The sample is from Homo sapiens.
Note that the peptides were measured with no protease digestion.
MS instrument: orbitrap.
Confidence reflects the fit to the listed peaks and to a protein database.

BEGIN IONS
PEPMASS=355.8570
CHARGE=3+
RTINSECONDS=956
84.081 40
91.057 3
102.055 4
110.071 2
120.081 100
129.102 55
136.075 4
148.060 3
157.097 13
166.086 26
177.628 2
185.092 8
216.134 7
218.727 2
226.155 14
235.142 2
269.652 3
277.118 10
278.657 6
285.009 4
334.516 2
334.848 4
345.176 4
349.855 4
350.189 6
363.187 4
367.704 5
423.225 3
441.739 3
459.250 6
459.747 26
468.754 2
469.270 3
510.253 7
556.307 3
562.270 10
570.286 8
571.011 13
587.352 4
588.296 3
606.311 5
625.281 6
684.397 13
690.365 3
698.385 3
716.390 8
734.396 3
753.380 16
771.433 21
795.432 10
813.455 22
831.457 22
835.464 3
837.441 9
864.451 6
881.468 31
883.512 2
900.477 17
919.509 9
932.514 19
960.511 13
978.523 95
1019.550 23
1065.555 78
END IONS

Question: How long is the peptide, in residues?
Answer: Number of residues: 9.

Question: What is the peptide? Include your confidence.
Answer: SPKKDSKEF, very high, 99%

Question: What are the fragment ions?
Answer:
84.081 imm. K-17
102.055 imm. E
120.081 imm. F
157.097 b3^2
166.086 y1
185.092 b2
216.134 int. SK
226.155 int. PK
269.652 b5-18^2
277.118 y2-18
278.657 b5^2
345.176 int. SKE
349.855 precursor-18^3
423.225 y3
441.739 b8-18^2
510.253 y4
556.307 b5
625.281 y5
684.397 int. PKKDSK
753.380 y6
771.433 b7
864.451 y7-17
881.468 y7
900.477 b8
960.511 y8-18
978.523 y8
1065.555 precursor

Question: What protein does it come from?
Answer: ESF1 homolog (ESF1, Q9H501), residues 153 to 161.

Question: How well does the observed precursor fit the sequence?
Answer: -1.0 ppm, based on a calculated m/z of 355.8574.

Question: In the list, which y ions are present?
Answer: y1, y3, y4, y5, y6, y7 and y8.

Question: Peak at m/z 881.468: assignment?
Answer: m/z 881.468 is y7: the last 7 residues (KKDSKEF), charge 1+.